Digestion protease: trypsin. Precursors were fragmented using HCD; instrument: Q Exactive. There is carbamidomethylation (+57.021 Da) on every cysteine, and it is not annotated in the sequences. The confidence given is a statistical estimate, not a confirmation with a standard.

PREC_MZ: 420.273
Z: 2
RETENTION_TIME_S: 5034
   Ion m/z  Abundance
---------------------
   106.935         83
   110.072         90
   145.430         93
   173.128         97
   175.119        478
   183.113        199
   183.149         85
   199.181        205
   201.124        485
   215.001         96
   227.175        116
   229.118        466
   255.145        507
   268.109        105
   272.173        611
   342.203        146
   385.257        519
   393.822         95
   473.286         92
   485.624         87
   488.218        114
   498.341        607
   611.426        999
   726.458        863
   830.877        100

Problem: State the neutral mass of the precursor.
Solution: Subtract 1.00728 from the m/z and multiply the result by 2: 838.531 Da.

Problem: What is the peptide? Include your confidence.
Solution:
- IDLIIPR [confident]

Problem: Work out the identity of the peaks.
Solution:
mz,ion
175.12,y1
199.18,internal-LI-28
201.12,a2
227.18,internal-LI
229.12,b2
255.15,y2-17
272.17,y2
342.20,b3
385.26,y3
498.34,y4
611.43,y5
726.46,y6

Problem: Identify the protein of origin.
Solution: Delta-1-pyrroline-5-carboxylate synthase (ALDH18A1, P54886), residues 552 to 558.

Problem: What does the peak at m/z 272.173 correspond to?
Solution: m/z 272.173, ion y2, the last 2 residues (PR), charge 1+.

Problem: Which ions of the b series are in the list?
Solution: b2 and b3.